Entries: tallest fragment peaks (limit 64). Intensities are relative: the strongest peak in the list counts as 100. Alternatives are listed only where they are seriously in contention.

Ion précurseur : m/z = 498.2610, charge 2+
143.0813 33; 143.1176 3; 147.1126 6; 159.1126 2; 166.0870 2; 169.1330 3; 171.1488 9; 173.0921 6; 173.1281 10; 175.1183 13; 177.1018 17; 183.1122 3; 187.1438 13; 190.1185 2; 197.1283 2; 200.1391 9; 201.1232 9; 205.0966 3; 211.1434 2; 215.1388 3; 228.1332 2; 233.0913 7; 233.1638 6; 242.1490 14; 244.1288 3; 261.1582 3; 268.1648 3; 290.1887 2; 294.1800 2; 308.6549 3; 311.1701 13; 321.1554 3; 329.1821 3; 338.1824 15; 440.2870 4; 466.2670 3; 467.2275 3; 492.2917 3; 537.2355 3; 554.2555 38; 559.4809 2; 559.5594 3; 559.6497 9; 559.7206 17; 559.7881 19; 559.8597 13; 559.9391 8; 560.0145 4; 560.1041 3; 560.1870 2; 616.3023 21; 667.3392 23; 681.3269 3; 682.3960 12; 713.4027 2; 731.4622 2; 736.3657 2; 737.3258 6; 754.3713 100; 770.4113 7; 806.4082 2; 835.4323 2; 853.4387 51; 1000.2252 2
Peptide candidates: {"(+43.01)-VVSLSEYR": 0.99}
Modifications: carbamylation on the N-terminus; Formula: C43H70N12O15; Monoisotopic mass: 994.5084 Da; Matched intensity: 56%; Cleavages seen: 7 of 7; Taxon: Homo sapiens; Neutral mass: 994.507 Da
What each peak is:
175.1183 y1
338.1824 y2
467.2275 y3
554.2555 y4
667.3392 y5
754.3713 y6
853.4387 y7
143.0813 b1
242.1490 b2
329.1821 b3
321.1554 y2-17
736.3657 y6-18
835.4323 y7-18
311.1701 b3-18
173.1281 int. SL-28
183.1122 int. SL-18
201.1232 int. SL

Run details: The sample analysed here came from Homo sapiens. Conditions of this sample: strain: NB4; material: cells; medium: RPMI-1640; method: label-free nanoLC-MS/MS, Q Exactive, Top10 HCD. enzyme=trypsin. The fragments were produced by HCD.